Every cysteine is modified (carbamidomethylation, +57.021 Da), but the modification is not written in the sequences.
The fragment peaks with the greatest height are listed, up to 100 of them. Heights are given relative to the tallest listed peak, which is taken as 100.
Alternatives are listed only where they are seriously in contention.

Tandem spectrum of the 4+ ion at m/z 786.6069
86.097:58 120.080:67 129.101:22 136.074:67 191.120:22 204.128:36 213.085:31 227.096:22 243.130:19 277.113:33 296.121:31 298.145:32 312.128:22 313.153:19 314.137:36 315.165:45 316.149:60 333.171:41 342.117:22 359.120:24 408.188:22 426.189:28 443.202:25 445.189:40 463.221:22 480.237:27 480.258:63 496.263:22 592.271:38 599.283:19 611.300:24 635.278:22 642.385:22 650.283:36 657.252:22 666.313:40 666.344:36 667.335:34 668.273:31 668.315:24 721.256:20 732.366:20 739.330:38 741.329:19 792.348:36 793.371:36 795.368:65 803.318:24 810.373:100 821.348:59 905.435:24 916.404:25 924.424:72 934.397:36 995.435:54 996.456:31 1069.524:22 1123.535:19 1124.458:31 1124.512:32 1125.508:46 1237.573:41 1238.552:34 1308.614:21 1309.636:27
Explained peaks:
86.097 imm. L/I
120.080 imm. F
129.101 y1-H2O
136.074 imm. Y
298.145 b3-H2O
315.165 y3-H2O
316.149 b3
333.171 y3
359.120 internal QDD
463.221 b4
480.237 y4
611.300 internal PEAALE
666.313 y5
795.368 y6
803.318 b7-H2O
916.404 b8-H2O
924.424 y7
934.397 b8
995.435 y8
1237.573 y10
1308.614 y11
Putative peptide: SDLFQDDLYPDTAGPEAALEAEEWFEGK - 0.90
PTMs: none; Molecular formula: C141H199N31O51; Intensity explained: 39%; Backbone bonds with an ion: 11 of 27; Species: Homo sapiens; Observed mass: 3142.398 Da

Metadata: Sample: Homo sapiens. Experimental condition: material: induced pluripotent stem cells; strain: 32R1-P32. The proteins had been digested by trypsin. Measured on TripleTOF 5600.